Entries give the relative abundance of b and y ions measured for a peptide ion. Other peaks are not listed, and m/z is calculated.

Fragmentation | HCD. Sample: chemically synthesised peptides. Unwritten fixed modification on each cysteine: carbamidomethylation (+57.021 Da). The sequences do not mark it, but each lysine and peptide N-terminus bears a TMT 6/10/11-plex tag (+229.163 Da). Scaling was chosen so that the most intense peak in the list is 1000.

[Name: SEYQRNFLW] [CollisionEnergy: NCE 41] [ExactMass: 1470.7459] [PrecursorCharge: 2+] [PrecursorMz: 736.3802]
205.097, 260 (y1);
317.202, 270 (b1);
318.181, 100 (y2);
446.245, 1000 (b2);
447.238, 480 (b5^2);
504.259, 350 (b6^2);
513.761, 20 (y7^2);
577.793, 190 (b7^2);
578.283, 100 (y8^2);
609.308, 990 (b3);
634.335, 90 (b8^2);
735.394, 110 (y5);
737.367, 680 (b4);
863.452, 50 (y6);
893.468, 40 (b5);
1007.511, 40 (b6);
1026.516, 250 (y7);
1154.579, 20 (b7);
1155.558, 90 (y8)

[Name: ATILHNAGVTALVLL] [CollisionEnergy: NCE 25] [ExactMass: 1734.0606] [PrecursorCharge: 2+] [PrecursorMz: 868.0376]
245.186, 20 (y2);
475.785, 20 (b7^2);
504.295, 40 (b8^2);
553.830, 150 (b9^2);
554.330, 50 (y11^2);
604.353, 110 (b10^2);
628.423, 10 (b4);
639.872, 500 (b11^2);
696.414, 1000 (b12^2);
745.948, 840 (b13^2);
765.482, 20 (b5);
802.490, 230 (b14^2);
879.525, 10 (b6);
950.562, 10 (b7);
1106.652, 20 (b9);
1107.652, 10 (y11)

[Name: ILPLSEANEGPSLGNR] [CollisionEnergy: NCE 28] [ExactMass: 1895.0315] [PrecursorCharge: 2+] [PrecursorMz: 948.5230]
175.119, 80 (y1);
343.254, 640 (b1);
346.183, 40 (y3);
456.338, 1000 (b2);
553.391, 30 (b3);
643.352, 40 (y6);
666.475, 80 (b4);
700.374, 230 (y7);
720.857, 50 (y14^2);
777.400, 80 (y15^2);
882.550, 70 (b6);
943.459, 40 (y9);
1014.496, 90 (y10);
1143.539, 40 (y11);
1196.672, 180 (b9);
1230.571, 70 (y12);
1253.694, 40 (b10);
1343.655, 40 (y13);
1440.708, 540 (y14);
1553.792, 130 (y15)

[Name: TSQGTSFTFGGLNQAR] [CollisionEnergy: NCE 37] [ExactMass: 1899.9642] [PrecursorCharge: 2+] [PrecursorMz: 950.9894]
175.119, 958 (y1);
246.156, 167 (y2);
331.218, 1000 (b1);
374.215, 250 (y3);
418.250, 583 (b2);
488.258, 208 (y4);
546.308, 583 (b3);
601.342, 83 (y5);
603.330, 375 (b4);
658.363, 167 (y6);
704.378, 458 (b5);
715.385, 417 (y7);
791.410, 500 (b6);
862.453, 417 (y8);
938.478, 458 (b7);
963.501, 458 (y9);
1039.526, 500 (b8);
1110.569, 292 (y10);
1186.594, 208 (b9);
1197.601, 417 (y11);
1243.616, 167 (b10);
1298.649, 250 (y12);
1300.637, 375 (b11);
1355.670, 667 (y13);
1413.721, 167 (b12);
1483.729, 250 (y14);
1527.764, 167 (b13);
1570.761, 500 (y15);
1726.860, 208 (b15)

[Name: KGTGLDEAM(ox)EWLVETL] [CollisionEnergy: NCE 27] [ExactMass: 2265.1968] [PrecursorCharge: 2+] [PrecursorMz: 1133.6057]
233.150, 30 (y2);
362.192, 20 (y3);
574.345, 20 (y5);
587.428, 30 (b1);
615.858, 10 (b8^2);
689.376, 40 (b9^2);
745.497, 10 (b3);
753.897, 200 (b10^2);
760.424, 30 (y6);
846.937, 500 (b11^2);
889.467, 110 (y7);
903.479, 1000 (b12^2);
915.603, 20 (b5);
953.013, 980 (b13^2);
1017.535, 710 (b14^2);
1030.630, 90 (b6);
1068.058, 300 (b15^2);
1159.672, 30 (b7);
1230.709, 30 (b8);
1377.745, 20 (b9);
1506.787, 20 (b10);
1692.867, 10 (b11)

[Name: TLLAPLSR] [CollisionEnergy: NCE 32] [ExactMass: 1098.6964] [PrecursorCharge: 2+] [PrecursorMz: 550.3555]
175.119, 500 (y1);
262.151, 30 (y2);
331.218, 280 (b1);
444.302, 260 (b2);
472.288, 150 (y4);
543.325, 190 (y5);
557.386, 400 (b3);
628.423, 1000 (b4);
656.409, 250 (y6);
725.476, 30 (b5);
769.493, 310 (y7);
838.560, 250 (b6);
925.592, 210 (b7)

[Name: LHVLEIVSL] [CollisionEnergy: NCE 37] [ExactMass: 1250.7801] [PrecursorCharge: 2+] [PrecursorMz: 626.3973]
132.102, 30 (y1);
219.134, 100 (y2);
343.254, 30 (b1);
346.736, 190 (b4^2);
411.258, 1000 (b5^2);
467.800, 100 (b6^2);
480.313, 170 (b2);
579.382, 140 (b3);
692.466, 60 (b4);
821.508, 200 (b5);
934.592, 50 (b6)

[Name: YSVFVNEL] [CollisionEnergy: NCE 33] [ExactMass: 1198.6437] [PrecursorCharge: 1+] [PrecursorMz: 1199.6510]
375.187, 20 (y3);
393.234, 300 (b1);
480.266, 550 (b2);
579.334, 770 (b3);
726.402, 1000 (b4);
825.471, 470 (b5);
939.514, 240 (b6);
1068.556, 190 (b7)